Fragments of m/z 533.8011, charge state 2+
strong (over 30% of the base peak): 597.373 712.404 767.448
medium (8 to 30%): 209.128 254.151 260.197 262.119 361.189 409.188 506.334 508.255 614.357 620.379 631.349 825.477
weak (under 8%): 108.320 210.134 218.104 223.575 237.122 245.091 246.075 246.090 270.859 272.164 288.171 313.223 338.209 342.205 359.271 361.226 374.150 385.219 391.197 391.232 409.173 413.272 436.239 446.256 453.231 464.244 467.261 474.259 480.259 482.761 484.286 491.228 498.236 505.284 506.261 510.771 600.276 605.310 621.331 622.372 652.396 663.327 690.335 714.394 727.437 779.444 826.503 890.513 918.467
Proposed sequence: [Carbamidomethyl]-EIFNFVLK - 70%; something else - 30%
Observed mass: 1065.588 Da
Peak assignments:
y2: 260.197
y3: 359.271
y4: 506.334
y5: 620.379
y6: 767.448
b5-H2O: 690.335
a2: 272.164
int(NFV): 361.189
int(FNF): 409.188
int(FNFV): 508.255

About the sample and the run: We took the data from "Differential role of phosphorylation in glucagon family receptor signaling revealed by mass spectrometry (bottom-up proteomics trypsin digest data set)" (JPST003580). The sample under study is from Homo sapiens. Sample conditions: strain: FreeStyle 293-F; material: cells; treatment: glucagon (1-29); dose: 1 µM; time: 10 min. Proteolysis was carried out with trypsin.